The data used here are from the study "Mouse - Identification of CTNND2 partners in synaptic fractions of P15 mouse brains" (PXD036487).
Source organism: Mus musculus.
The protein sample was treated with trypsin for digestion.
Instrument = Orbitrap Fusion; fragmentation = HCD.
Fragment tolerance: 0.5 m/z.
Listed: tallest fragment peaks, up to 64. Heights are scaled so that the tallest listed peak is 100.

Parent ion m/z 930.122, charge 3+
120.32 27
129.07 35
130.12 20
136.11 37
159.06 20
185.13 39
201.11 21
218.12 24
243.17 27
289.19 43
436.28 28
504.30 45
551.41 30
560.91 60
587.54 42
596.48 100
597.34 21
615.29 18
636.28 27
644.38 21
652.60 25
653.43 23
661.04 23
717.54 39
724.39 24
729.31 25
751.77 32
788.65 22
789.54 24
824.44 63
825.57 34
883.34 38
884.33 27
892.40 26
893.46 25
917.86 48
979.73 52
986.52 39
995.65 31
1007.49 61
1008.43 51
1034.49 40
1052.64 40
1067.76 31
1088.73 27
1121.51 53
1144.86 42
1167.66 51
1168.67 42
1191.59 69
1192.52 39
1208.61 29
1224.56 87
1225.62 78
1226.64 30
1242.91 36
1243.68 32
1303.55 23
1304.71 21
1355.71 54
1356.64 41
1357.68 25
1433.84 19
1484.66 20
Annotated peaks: 218.12 y(2) +AK, 289.19 y(3) +A, 436.28 y(4) +F, 636.28 y(6) +SL, 824.44 y(8) +TS, 1052.64 y(10) +DL, 1167.66 y(11) +D, 1224.56 y(12) +G, 1355.71 y(13) +M, 1484.66 y(14) +E, 729.31 b(7), 1007.49 b(9) +YD, 504.30 b(9)^2, 560.91 b(10)^2 +I, 1191.59 b(11) +A, 596.48 b(11)^2, 1433.84 b(13) +LE, 717.54 b(13)^2, 129.07 y(1)-H2O, 201.11 y(2)-NH3, 892.40 b(8) or y(25)^3, 136.11 imm Y, 825.57 y(8) isotope, 1168.67 y(11) isotope, 1192.52 b(11) isotope, 1225.62 y(12) isotope, 1356.64 y(13) isotope
Candidate: NTRGQTAYDIALEMGDDLTSSLFAAK
Est. probability: 99%
Modifications: none | Elemental formula: C119H190N32O43S | Calculated monoisotopic mass: 2787.3385 Da | Bond coverage: 14 of 25 | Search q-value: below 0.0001 | From protein: Double zinc ribbon and ankyrin repeat-containing protein 1 (Dzank1, Q8C008) | Residues: 733-758 | Precursor neutral mass: 2787.344 Da